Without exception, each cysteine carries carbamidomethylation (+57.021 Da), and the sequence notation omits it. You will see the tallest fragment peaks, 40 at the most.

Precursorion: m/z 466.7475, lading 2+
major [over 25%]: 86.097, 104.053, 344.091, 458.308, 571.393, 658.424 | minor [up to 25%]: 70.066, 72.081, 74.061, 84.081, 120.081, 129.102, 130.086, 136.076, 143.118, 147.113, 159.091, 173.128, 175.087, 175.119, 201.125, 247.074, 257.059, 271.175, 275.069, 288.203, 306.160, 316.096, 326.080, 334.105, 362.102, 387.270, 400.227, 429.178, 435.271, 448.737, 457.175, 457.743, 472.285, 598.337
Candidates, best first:
#1 (+27.99)-DMSIAVLR 90%
Monoisotopic mass: 931.4797 Da | Error: +0.8 ppm | Matched intensity: 78% | Cleavages seen: 6 of 7 | Neutral mass: 931.480 Da | Stretches of unproven order: D1-M2
Peaks accounted for: 175.119 -> y1, 288.203 -> y2, 387.270 -> y3, 458.308 -> y4, 571.393 -> y5, 658.424 -> y6, 275.069 -> b2, 362.102 -> b3, 271.175 -> y2-17, 257.059 -> b2-18, 344.091 -> b3-18, 457.175 -> b4-18, 247.074 -> a2, 334.105 -> a3, 457.743 -> p-18^2, 173.128 -> int(SI-28), 201.125 -> int(SI), 72.081 -> imm V, 86.097 -> imm L/I, 104.053 -> imm M

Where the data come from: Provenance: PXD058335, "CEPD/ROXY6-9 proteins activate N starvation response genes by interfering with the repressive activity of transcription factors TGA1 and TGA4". This sample is of Arabidopsis thaliana origin. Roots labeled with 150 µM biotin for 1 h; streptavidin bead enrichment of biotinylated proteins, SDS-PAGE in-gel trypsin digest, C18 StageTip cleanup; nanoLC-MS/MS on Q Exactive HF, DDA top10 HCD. Protease used: trypsin. The instrument was Q Exactive HF. Note that fragments of known charge are reported as if singly charged.